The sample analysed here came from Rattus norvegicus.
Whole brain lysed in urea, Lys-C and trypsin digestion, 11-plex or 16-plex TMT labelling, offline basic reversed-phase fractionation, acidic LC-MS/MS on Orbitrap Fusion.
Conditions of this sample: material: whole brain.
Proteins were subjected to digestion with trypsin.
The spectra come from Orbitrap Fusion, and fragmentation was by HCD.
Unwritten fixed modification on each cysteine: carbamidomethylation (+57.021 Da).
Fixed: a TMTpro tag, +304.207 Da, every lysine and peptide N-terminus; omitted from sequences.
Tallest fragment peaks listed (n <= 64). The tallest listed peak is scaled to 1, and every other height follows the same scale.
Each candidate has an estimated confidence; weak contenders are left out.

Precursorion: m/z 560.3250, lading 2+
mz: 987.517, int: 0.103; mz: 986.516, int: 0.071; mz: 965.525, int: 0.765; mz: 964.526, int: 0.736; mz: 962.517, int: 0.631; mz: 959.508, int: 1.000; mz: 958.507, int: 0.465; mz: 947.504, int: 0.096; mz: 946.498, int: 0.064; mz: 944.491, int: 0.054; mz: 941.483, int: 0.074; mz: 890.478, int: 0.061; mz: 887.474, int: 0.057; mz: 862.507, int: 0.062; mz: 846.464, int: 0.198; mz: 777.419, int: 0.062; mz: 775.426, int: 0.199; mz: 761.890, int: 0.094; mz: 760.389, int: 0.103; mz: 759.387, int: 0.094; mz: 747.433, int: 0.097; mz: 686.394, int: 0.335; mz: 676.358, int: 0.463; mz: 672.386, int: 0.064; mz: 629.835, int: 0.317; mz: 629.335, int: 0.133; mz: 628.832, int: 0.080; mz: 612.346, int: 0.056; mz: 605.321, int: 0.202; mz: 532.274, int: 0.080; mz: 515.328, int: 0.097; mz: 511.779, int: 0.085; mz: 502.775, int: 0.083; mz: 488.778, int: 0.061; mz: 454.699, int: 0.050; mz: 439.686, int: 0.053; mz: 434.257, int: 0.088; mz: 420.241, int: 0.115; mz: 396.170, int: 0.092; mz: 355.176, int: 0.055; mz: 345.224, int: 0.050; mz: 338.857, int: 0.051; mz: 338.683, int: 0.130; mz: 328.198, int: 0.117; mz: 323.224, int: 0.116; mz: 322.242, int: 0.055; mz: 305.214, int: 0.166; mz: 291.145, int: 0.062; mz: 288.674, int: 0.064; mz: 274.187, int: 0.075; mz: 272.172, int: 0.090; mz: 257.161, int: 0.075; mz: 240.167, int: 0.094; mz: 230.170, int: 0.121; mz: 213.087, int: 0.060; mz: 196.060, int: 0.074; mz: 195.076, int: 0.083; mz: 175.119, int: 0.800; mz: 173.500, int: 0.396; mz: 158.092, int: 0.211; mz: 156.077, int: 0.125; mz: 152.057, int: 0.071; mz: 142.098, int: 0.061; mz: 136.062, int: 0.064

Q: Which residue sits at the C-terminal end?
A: Arginine, written R.

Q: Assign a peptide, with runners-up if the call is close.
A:
1. EGNAVAVR	99%

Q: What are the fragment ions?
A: 175.119 = y1 | 274.187 = y2 | 345.224 = y3 | 515.328 = y5 | 686.394 = y7 | 434.257 = b1 | 605.321 = b3 | 676.358 = b4 | 775.426 = b5 | 846.464 = b6 | 158.092 = y1-NH3 | 257.161 = y2-NH3 | 328.198 = y3-NH3 | 612.346 = y6-NH3 | 747.433 = a5 | 305.214 = cleaved tag

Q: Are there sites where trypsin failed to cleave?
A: No, none.

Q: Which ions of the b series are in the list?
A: b1, b3, b4, b5 and b6.

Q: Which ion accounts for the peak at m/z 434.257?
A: The peak at m/z 434.257 is b1: the first residue (E), charge 1+.